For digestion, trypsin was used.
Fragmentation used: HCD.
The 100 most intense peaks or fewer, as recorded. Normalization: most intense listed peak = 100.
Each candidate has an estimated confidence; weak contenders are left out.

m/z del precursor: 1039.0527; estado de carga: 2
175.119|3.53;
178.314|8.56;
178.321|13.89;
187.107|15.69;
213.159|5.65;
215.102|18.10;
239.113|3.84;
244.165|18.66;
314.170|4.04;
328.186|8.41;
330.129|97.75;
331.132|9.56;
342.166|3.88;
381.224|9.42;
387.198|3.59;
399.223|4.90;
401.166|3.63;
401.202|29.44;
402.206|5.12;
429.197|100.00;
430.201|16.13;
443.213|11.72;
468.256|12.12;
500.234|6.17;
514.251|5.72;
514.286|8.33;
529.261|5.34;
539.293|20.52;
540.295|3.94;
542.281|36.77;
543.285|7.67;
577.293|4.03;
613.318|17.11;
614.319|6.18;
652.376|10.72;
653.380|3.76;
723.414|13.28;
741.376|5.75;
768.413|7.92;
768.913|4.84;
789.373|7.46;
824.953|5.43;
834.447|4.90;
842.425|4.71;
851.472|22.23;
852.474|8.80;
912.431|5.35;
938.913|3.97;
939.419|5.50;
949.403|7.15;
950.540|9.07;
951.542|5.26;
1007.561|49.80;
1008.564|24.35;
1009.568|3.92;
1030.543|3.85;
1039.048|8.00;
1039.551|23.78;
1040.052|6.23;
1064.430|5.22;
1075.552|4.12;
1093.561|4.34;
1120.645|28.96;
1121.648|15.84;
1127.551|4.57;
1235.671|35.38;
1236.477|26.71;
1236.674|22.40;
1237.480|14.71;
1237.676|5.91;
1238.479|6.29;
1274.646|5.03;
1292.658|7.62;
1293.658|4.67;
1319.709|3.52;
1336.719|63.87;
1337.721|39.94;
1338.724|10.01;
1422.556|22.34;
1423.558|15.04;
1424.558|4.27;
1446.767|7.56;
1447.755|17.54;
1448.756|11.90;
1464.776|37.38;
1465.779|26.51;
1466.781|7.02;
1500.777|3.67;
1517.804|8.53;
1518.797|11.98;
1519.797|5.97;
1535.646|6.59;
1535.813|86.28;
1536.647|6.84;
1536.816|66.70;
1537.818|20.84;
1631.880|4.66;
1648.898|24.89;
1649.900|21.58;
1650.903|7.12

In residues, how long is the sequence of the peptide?
Its length is 20 residues.

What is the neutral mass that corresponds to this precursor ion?
(m/z − 1.00728) × 2 = 2076.091 Da.

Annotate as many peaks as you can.
ion	m/z
y2	244.165
y3	381.224
y4	468.256
y5	539.293
y6	652.376
y7	723.414
y8	851.472
y9	950.540
y10	1007.561
y11	1120.645
y12	1235.671
y13	1336.719
y14	1464.776
y15	1535.813
y15++	768.413
y16	1648.898
y16++	824.953
b2	215.102
b3	330.129
b4	429.197
b5	542.281
b6	613.318
b7	741.376
b8	842.425
b11	1127.551
y8-NH3	834.447
y14-H2O	1446.767
y14-NH3	1447.755
y15-H2O	1517.804
y15-NH3	1518.797
y16-NH3	1631.880
a2	187.107
a4	401.202
a5	514.286
parent-NH3++	1030.543
parent++	1039.048
internal VI	213.159
internal VDV	314.170
internal DVI	328.186
internal DVIA	399.223
b3 isotope	331.132
a4 isotope	402.206
b4 isotope	430.201
y5 isotope	540.295
b5 isotope	543.285
b6 isotope	614.319
y6 isotope	653.380
y15++ isotope	768.913
y8 isotope	852.474
y9 isotope	951.542
y10 isotope	1008.564
y10 2nd isotope	1009.568
y11 isotope	1121.648
y12 isotope	1236.674
y12 2nd isotope	1237.676
y13 isotope	1337.721
y13 2nd isotope	1338.724
y14-NH3 isotope	1448.756
y14 isotope	1465.779
y14 2nd isotope	1466.781
y15-NH3 isotope	1519.797
y15 isotope	1536.816
y15 2nd isotope	1537.818
y16 isotope	1649.900
y16 2nd isotope	1650.903

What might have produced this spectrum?
DVDVIAQTDLGVQALASHPK
Reliability: 0.85
Other candidates: DVDVLAQTDLGVQALASHPK (0.10)

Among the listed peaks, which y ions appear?
y2, y3, y4, y5, y6, y7, y8, y9, y10, y11, y12, y13, y14, y15 and y16.

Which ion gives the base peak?
That peak, m/z 429.197, is b4: the first 4 residues (DVDV), charge 1+.